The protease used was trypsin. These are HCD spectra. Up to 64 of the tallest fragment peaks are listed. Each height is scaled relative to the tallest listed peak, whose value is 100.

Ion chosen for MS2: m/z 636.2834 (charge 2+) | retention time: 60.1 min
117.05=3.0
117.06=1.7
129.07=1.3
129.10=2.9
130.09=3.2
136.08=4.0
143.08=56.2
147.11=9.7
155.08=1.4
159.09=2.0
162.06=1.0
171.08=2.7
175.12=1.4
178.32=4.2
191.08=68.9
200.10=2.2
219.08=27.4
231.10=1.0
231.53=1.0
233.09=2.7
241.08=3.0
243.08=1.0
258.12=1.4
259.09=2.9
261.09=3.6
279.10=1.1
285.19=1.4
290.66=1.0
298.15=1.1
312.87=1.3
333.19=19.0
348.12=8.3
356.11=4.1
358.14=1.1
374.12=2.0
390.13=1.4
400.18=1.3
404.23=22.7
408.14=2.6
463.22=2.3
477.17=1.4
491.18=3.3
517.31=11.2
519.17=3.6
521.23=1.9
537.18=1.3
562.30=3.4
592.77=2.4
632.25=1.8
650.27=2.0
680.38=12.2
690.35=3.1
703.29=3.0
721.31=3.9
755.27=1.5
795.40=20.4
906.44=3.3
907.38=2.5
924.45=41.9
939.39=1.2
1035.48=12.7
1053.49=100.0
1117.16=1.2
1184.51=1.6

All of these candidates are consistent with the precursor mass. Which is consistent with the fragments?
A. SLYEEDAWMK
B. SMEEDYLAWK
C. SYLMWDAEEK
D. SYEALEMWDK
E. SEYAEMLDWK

Chosen: B (SMEEDYLAWK). The counts of b and y ions that match are 3 for A, 14 for B, 3 for C, 3 for D and 5 for E.

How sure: secure, 99%
Interpreted peaks:
1053.49: y8
191.08: a2
924.45: y7
219.08: b2
404.23: y3
795.40: y6
333.19: y2
1035.48: y8-H2O
680.38: y5
517.31: y4
147.11: y1
348.12: b3
356.11: int. EED-H2O
136.08: imm. Y
261.09: int. ME
906.44: y7-H2O
130.09: y1-NH3
241.08: int. EE-H2O
259.09: int. EE
129.10: y1-H2O
233.09: int. ME-CO
408.14: int. EDY
592.77: y9²⁺
463.22: int. DYLA
374.12: int. EED
159.09: imm. W
521.23: int. EDYL
755.27: b6
477.17: b4
390.13: int. MEE
258.12: int. AW
939.39: b8
279.10: int. DY
231.10: int. EE-CO